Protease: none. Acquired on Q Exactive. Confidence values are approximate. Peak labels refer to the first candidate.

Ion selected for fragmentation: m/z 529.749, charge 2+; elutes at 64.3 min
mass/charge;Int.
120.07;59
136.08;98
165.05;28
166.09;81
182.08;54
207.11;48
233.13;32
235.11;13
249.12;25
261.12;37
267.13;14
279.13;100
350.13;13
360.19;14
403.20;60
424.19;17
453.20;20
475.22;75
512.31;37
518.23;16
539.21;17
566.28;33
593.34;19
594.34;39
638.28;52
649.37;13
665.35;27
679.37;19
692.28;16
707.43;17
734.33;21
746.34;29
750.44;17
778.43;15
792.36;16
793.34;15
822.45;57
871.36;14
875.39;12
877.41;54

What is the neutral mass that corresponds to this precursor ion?
(m/z − 1.00728) × 2 = 1057.483 Da.

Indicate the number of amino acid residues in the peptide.
9 amino acid residues.

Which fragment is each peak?
y1 166.09
y2 267.13
b2 261.12
b3 424.19
b5 638.28
b7 792.36
y2-H2O 249.12
y4-H2O 403.20
y5-H2O 518.23
y8-H2O 877.41
b8-H2O 875.39
a2 233.13
int. PYV 360.19
int. PYVD 475.22
Y immonium 136.08

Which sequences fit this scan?
- YPYVDPGTF - 0.99

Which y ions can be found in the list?
y1 and y2.